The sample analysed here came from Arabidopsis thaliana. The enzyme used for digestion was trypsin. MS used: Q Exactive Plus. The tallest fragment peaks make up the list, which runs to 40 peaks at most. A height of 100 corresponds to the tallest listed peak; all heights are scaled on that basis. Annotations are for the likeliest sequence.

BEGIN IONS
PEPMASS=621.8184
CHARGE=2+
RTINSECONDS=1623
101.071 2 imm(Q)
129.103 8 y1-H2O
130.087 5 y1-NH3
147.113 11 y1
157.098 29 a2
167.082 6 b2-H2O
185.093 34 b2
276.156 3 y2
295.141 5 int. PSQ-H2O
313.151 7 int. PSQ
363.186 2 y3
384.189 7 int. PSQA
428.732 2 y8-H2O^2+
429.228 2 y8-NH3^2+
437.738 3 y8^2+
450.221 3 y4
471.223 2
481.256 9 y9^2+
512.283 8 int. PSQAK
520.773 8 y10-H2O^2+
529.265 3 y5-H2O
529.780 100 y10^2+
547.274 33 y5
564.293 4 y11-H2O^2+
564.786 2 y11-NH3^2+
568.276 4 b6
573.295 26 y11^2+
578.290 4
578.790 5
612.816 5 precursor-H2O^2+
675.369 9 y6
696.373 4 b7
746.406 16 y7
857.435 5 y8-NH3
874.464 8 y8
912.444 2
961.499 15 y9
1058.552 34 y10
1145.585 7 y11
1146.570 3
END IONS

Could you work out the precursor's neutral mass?
Evaluating 2 × (m/z − 1.00728) gives 1241.622 Da.

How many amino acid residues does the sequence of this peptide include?
Peptide length = 12 residues.

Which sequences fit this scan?
1) PSPSQAKPSSEK (confidence 99%)

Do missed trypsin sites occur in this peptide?
No missed cleavages.